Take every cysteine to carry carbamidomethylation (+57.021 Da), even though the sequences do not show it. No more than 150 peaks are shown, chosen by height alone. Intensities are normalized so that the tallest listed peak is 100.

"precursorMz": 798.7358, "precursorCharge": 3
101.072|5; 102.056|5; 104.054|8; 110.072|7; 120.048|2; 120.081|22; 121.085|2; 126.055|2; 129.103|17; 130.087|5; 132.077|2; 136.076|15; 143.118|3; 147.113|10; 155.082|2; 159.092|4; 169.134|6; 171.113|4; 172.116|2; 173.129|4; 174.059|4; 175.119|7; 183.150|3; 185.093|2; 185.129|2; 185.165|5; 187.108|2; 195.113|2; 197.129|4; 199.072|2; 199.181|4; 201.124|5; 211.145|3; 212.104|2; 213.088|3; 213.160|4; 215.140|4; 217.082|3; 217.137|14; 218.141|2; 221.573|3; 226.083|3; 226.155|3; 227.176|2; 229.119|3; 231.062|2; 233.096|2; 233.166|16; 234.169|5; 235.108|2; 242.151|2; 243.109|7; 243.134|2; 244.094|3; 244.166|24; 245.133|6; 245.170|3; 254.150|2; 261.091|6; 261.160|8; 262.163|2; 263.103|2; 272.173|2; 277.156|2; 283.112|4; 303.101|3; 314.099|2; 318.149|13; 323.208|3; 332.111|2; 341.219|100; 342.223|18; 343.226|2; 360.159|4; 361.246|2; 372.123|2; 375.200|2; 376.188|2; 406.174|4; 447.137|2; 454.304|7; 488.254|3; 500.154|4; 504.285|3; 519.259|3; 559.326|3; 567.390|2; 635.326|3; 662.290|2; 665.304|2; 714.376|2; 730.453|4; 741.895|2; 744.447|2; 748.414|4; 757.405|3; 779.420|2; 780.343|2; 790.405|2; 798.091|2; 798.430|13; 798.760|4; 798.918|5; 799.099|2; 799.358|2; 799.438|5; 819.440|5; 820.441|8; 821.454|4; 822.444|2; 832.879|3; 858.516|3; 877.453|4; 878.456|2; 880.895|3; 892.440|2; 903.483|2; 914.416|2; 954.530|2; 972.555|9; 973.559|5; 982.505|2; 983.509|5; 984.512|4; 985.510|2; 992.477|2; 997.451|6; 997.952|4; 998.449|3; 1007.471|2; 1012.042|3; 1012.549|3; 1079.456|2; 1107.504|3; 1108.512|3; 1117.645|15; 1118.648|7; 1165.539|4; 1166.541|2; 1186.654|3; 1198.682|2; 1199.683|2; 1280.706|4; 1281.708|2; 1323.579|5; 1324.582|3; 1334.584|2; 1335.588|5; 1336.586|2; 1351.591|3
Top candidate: MLKDFLEDDTDVNQYLLPPK
Conf.: 99%
Modifications: none
Calculated monoisotopic mass: 2393.1825 Da
Error: +1.3 ppm
Taxon: Homo sapiens
Neutral mass: 2393.186 Da
Residues whose order the peaks leave open: M1-L2, K3-D4
Peaks accounted for: 101.072: Imm-Q, 102.056: Imm-E, 104.054: Imm-M, 120.081: Imm-F, 121.085: Imm-F iso1, 129.103: y1-H2O, 130.087: y1-NH3, 136.076: Imm-Y, 147.113: y1, 171.113: y3²⁺, 183.150: LP-CO internal, 195.113: PP internal, 199.072: DT-H2O internal, 199.181: LL-CO internal, 211.145: LP internal, 215.140: LE-CO internal, 217.082: DT internal, 217.137: a2, 218.141: a2 iso1, 226.155: y2-H2O, 227.176: LL internal, 231.062: DD internal, 233.166: FL-CO internal, 234.169: FL-CO internal iso1, 235.108: DF-CO internal, 243.109: NQ internal, 243.134: LE internal, 244.166: y2, 245.133: b2, 245.170: y2 iso1, 261.160: FL internal, 262.163: FL internal iso1, 263.103: DF internal, 277.156: YL internal, 314.099: DDT-H2O internal, 323.208: y3-H2O, 332.111: DDT internal, 341.219: y3, 342.223: y3 iso1, 343.226: y3 iso2, 376.188: DFL internal, 406.174: NQY internal, 447.137: DDTD internal, 454.304: y4, 488.254: b4, 504.285: LKDF internal, 519.259: NQYL internal, 567.390: y5, 635.326: b5, 662.290: b11²⁺, 730.453: y6, 748.414: b6, 832.879: b14²⁺, 858.516: y7, 877.453: b7, 878.456: b7 iso1, 914.416: b15²⁺, 972.555: y8, 973.559: y8 iso1, 992.477: b8, 1107.504: b9, 1108.512: b9 iso1, 1186.654: y10, 1323.579: b11, 1324.582: b11 iso1

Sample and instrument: The sample was obtained from Homo sapiens. Proteins were cut into peptides with trypsin. Fragmented using HCD.